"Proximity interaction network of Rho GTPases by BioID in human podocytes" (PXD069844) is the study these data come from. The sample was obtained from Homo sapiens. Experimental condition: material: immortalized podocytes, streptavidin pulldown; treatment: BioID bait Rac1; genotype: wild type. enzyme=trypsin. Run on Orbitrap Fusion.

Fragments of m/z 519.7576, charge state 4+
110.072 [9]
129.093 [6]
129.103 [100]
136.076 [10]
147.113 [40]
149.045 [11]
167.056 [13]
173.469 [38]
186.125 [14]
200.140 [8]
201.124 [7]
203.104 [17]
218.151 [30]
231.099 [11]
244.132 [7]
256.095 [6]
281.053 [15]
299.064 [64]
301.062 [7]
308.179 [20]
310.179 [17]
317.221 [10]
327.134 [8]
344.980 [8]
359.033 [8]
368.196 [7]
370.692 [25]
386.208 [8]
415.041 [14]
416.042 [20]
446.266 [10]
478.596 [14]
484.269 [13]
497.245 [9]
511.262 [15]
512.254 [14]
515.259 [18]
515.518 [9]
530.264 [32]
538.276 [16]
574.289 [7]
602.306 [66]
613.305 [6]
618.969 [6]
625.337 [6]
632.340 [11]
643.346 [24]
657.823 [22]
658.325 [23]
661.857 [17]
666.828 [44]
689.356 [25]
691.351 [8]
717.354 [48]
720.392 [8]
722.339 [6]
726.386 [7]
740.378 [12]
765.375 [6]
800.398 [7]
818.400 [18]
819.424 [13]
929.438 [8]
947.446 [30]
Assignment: GKEGSALTEGAKEEGGEEVAK
Match confidence: 99%
Chemical formula: C85H142N24O36
Explained intensity: 61%
Bond coverage: 14 of 20
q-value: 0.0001
Protein: Band 4.1-like protein 3 (EPB41L3, Q9Y2J2)
Order taken from the database: G1-K2, E3-A6, G10-A11, G16-E17
What each peak is:
129.103 → y1-18
602.306 → y12^2+
717.354 → y14^2+
666.828 → y13^2+
147.113 → y1
530.264 → b6
218.151 → y2
947.446 → y9
689.356 → y7
643.346 → b7
658.325 → y13-17^2+
657.823 → y13-18^2+
818.400 → y8
515.259 → prec-18^4+
203.104 → TE-28 internal
538.276 → y10^2+
512.254 → b6-18
186.125 → b2
231.099 → TE internal
632.340 → y6
317.221 → y3
446.266 → y4
515.518 → prec-17^4+
200.140 → y2-18
386.208 → EGAK internal
929.438 → y9-18
726.386 → b8-18
800.398 → y16-18^2+
201.124 → y2-17
765.375 → y15-17^2+
625.337 → b7-18